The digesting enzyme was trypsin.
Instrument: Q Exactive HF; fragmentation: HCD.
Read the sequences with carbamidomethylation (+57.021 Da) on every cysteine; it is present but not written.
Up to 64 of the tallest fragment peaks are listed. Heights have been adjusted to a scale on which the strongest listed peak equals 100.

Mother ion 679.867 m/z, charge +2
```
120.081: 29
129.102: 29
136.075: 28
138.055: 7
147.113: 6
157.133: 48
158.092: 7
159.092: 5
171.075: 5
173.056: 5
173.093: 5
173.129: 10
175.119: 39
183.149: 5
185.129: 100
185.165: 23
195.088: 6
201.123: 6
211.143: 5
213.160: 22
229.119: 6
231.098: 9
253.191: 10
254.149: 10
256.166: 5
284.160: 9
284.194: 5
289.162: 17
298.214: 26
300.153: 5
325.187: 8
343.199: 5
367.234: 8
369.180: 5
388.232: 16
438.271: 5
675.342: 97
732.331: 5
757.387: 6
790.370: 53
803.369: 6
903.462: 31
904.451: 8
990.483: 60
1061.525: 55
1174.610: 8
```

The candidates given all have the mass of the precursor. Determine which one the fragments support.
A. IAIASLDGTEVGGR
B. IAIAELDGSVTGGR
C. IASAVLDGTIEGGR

Candidate A. How many b and y ions match? 11 for A, 7 for B and 5 for C.

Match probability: 0.99
Marked peaks: a2 = 157.133, y1-NH3 = 158.092, int(DG) = 173.056, int(SL-CO) = 173.129, y1 = 175.119, b2 = 185.129, int(SL) = 201.123, int(LD) = 229.119, int(TE) = 231.098, int(AIA) = 256.166, y3 = 289.162, b3 = 298.214, int(AIAS) = 343.199, y4 = 388.232, b5-H2O = 438.271, y7 = 675.342, y8 = 790.370, y9 = 903.462, y10 = 990.483, y11 = 1061.525, y12 = 1174.610